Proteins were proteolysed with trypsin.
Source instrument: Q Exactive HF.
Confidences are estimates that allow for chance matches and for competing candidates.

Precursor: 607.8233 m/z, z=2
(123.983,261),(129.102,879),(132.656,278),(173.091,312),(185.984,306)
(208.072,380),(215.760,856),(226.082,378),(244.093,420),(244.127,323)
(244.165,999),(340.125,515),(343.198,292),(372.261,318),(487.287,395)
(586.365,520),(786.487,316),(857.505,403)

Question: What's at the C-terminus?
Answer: Residue: lysine (K).

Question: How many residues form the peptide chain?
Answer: The peptide has 11 residues.

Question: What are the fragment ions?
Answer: y2 (244.165), y3 (372.261), y4 (487.287), y5 (586.365), y7 (786.487), y8 (857.505), b2 (244.093), y1-H2O (129.102), b2-H2O (226.082), b3-H2O (340.125), internal-DK (244.127), internal-VDK (343.198)

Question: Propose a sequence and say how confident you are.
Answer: ENNASIVDKPK
Est. probability: 0.99

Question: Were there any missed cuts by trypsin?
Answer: None.

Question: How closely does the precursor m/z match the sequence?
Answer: Computed m/z 607.8224, giving +1.5 ppm error.

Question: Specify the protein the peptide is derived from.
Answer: Uncharacterized protein (CNMCM8927_007681, A0AAN5YNG4, Aspergillus lentulus), residues 104 to 114; the same sequence is also encoded elsewhere (other genes: 1).